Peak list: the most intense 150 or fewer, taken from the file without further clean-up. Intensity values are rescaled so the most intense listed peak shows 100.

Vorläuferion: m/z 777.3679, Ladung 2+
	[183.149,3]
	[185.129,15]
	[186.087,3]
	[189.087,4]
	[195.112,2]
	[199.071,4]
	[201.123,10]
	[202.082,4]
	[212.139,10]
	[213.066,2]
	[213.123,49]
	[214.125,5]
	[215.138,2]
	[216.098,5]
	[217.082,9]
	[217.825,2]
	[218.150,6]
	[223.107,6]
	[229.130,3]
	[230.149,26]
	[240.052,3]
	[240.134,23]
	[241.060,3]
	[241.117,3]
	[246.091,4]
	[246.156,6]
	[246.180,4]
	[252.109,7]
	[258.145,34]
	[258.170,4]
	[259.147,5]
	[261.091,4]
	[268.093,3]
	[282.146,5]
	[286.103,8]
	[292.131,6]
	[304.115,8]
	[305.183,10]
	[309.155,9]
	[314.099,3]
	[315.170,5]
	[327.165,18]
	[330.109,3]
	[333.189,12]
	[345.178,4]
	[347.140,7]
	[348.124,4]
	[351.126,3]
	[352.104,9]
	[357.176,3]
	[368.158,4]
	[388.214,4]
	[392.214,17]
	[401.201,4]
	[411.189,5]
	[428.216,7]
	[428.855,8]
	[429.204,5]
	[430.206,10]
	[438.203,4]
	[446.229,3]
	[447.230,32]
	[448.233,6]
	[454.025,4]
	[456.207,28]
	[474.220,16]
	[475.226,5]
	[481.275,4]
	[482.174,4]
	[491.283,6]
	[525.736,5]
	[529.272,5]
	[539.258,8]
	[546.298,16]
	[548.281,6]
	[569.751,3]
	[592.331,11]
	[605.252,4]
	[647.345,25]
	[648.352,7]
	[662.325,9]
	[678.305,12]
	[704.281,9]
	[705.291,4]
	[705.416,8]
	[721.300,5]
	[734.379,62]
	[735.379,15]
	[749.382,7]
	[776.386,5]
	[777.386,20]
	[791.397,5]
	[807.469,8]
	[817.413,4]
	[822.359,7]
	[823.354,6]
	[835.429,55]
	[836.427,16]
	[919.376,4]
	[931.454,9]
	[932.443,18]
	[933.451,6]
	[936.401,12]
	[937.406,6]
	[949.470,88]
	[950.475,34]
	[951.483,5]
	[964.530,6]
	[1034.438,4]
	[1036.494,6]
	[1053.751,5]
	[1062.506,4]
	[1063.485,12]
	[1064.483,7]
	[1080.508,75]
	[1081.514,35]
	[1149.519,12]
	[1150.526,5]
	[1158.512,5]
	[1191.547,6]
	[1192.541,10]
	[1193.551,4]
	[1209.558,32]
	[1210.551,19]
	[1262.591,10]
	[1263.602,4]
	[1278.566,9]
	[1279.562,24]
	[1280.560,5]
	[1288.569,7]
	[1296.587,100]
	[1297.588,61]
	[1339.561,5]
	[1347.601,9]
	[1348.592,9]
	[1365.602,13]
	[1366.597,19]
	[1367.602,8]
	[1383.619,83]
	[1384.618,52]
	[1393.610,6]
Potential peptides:
  [Carbamidomethyl]-LSSEMNTSTVNSAR, fairly confident, 85%
Modified residues: carbamidomethylation on the N-terminus | Monoisotopic mass: 1552.7151 Da | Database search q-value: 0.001 | From protein: Lamin-B1 (LMNB1, P20700) | Neutral mass: 1552.721 Da | Order not fixed by the main ion series: A13-R14
Marked peaks: 246.156 y2, 333.189 y3, 447.230 y4, 546.298 y5, 647.345 y6, 734.379 y7, 835.429 y8, 949.470 y9, 1080.508 y10, 1209.558 y11, 1296.587 y12, 1383.619 y13, 258.145 b2, 345.178 b3, 474.220 b4, 229.130 y2-17, 430.206 y4-17, 529.272 y5-17, 817.413 y8-18, 931.454 y9-18, 932.443 y9-17, 1062.506 y10-18, 1063.485 y10-17, 1191.547 y11-18, 1278.566 y12-18, 1279.562 y12-17, 1365.602 y13-18, 1366.597 y13-17, 240.134 b2-18, 327.165 b3-18, 456.207 b4-18, 230.149 a2, 189.087 internal TS, 199.071 internal SE-18, 201.123 internal TV, 202.082 internal NS, 216.098 internal NT, 217.082 internal SE, 246.091 internal MN, 261.091 internal EM, 286.103 internal SSE-18, 304.115 internal SSE, 330.109 internal SEM-18, 347.140 internal MNT, 348.124 internal SEM, 259.147 b2 iso1, 448.233 y4 iso1, 475.226 b4 iso1, 648.352 y6 iso1, 735.379 y7 iso1, 836.427 y8 iso1, 933.451 y9-17 iso1, 950.475 y9 iso1, 951.483 y9 iso2, 1064.483 y10-17 iso1, 1081.514 y10 iso1, 1210.551 y11 iso1, 1280.560 y12-17 iso1, 1297.588 y12 iso1, 1367.602 y13-17 iso1, 1384.618 y13 iso1

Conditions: Enzyme: trypsin. Acquisition details: instrument Q Exactive, fragmentation HCD.